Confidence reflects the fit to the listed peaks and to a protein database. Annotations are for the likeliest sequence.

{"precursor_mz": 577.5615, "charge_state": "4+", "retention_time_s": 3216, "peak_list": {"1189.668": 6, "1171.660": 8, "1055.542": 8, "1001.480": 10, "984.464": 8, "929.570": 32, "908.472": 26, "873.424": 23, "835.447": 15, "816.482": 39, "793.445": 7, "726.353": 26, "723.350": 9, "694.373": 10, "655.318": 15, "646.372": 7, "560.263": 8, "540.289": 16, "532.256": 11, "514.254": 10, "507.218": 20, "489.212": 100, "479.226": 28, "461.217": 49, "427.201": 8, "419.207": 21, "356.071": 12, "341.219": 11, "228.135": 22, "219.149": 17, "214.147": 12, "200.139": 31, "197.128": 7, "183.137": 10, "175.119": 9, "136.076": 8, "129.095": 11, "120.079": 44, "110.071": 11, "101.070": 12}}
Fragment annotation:
- 175.119: y1 +R
- 427.201: y3 +HD
- 540.289: y4 +L
- 655.318: y5 +D
- 726.353: y6 +A
- 873.424: y7 +F
- 1001.480: y8 +Q
- 984.464: y8-NH3
- 1189.668: b10-H2O
- 101.070: a1
- 110.071: imm(H)
- 120.079: imm(F)
- 136.076: imm(Y)
Possible peptides: {"QLLPIYHQITVQFADLHDR": "90%"}
Modifications: none | Molecular formula: C106H163N29O29 | Precursor neutral mass: 2306.217 Da | Residues whose order the peaks leave open: Q1-V11, H17-D18

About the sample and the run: The digest was prepared with trypsin.